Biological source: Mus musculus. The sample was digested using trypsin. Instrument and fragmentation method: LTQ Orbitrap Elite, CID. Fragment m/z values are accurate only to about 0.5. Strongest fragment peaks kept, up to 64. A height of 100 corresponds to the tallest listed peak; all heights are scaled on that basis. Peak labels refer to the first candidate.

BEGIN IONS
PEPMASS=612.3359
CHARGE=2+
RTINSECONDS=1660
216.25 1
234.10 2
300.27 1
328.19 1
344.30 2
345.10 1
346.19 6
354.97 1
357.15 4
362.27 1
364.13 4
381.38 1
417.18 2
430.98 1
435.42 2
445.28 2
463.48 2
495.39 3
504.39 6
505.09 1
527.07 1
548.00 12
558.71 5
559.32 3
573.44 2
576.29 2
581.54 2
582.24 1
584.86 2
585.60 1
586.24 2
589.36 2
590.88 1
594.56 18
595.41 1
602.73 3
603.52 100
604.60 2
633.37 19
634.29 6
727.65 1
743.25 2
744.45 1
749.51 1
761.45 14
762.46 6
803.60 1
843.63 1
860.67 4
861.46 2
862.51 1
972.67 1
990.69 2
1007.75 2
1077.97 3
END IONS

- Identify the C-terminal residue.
  Lysine (K).

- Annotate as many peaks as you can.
  234.10  y2
576.29  y5
633.37  y6
761.45  y7
860.67  y8
504.39  y9^2+
548.00  y10^2+
364.13  b3
559.32  y5-NH3
495.39  y9-H2O^2+
346.19  b3-H2O
603.52  parent-H2O^2+
634.29  y6 iso1
762.46  y7 iso1

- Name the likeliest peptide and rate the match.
  ESFVKGTIQSK - near certain, 99%